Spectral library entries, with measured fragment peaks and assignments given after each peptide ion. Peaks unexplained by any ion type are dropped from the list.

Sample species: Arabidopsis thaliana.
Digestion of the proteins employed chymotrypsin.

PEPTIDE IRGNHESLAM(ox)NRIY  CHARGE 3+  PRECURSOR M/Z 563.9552
550.32/9% a5
561.29/3% b5-NH3
578.32/16% b5
648.35/7% y5-CH4SO
679.37/5% a6
690.33/1% b6-NH3
707.36/13% b6
712.34/8% y5
719.38/9% y6-CH4SO
766.40/3% a7
776.37/6% b7-H2O
783.38/14% y6
794.39/19% b7
832.47/4% y7-CH4SO
879.48/5% a8
889.47/5% b8-H2O
896.46/6% y7
907.48/8% b8
919.50/7% y8-CH4SO
978.51/7% b9
983.50/11% y8
1048.55/1% y9-CH4SO
1112.54/3% y9
1377.68/2% b12-H2O
1395.69/6% b12
1508.77/8% b13
1559.76/1% y13-NH3
1689.85/100% prec
Certainty: secure, 99%

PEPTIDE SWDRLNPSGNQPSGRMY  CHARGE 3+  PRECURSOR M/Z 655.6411
246.12/1% a2
355.67/4% y6++
386.69/4% b6++
526.25/4% y4
545.25/3% b4
588.76/6% y11-NH3++
613.28/14% y5
645.29/3% y12-H2O++
658.33/6% b5
692.32/3% y6-H2O
693.30/2% y6-NH3
710.33/100% y6
744.38/3% a6
755.34/3% b6-NH3
772.37/41% b6
820.38/5% y7-H2O
821.36/4% y7-NH3
838.39/10% y7
869.42/4% b7
935.40/5% y8-NH3
939.45/5% y16++
952.42/3% y8
956.46/7% b8
985.49/2% a9
992.43/4% y9-NH3
1009.45/8% y9
1013.48/14% b9
1109.50/3% b10-H2O
1127.52/18% b10
1193.54/18% y11
1238.56/8% b11-NH3
1255.58/36% b11
1691.79/7% y15
Certainty: secure, 99%

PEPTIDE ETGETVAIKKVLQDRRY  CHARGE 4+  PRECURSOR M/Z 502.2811
270.11/5% b3-H2O
288.12/5% b3
475.26/3% y7++
477.26/4% y3-NH3
494.29/3% y3
500.19/2% b5-H2O
594.85/2% y9-NH3++
949.52/6% y7
1077.62/27% y8
1188.69/5% y9-NH3
1205.71/40% y9
1318.80/34% y10
1371.81/9% y11-H2O
1389.83/100% y11
1488.90/59% y12
1571.95/6% y13-H2O
1572.94/8% y13-H2O isotope
1589.95/89% y13
1700.99/28% y14-H2O
1718.99/26% y14
1758.00/38% y15-H2O
1776.02/90% y15
1859.06/6% y16-H2O
1877.06/9% y16
Certainty: secure, 99%

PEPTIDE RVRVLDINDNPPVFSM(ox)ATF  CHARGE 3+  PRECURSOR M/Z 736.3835
426.78/5% b7++
541.31/21% b9++
554.23/6% y5-H2O
572.24/8% y5
675.32/5% internal PPVFSM(ox)
719.31/7% y6
966.58/6% b8
1012.48/7% y9
1195.66/66% b10
1292.71/16% b11
1488.84/78% b13
1635.89/66% b14
1704.91/8% b15-H2O
1722.94/80% b15
1851.95/67% b16-H2O
1869.96/100% b16
1913.01/9% a17
1941.01/26% b17
1978.04/28% b18-CH4SO
2025.04/25% b18-NH3
2042.05/68% b18
Certainty: secure, 99%

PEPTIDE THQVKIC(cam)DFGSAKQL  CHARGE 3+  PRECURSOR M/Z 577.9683
239.11/5% b2
242.15/3% y2-H2O
243.14/3% y2-NH3
260.16/2% y2
367.17/7% b3
388.26/3% y3
466.24/6% b4
546.33/2% y5
594.33/3% b5
603.35/7% y6
663.81/4% b12-H2O++
672.83/8% b12++
683.37/3% y12++
707.42/3% b6
738.88/5% y13-NH3++
750.42/4% y7
865.44/4% y8
982.48/7% b8
1101.56/3% a9
1129.55/5% b9
1245.60/3% a11
1255.59/5% b11-H2O
1266.66/3% y11
1273.60/7% b11
1316.65/3% a12
1326.63/9% b12-H2O
1344.65/12% b12
1365.73/5% y12
1472.74/18% b13
1493.78/18% y13
1572.80/4% a14
1582.78/17% b14-H2O
1600.79/22% b14
1613.81/4% y14-NH3
1630.84/13% y14
1731.89/100% prec
Certainty: secure, 99%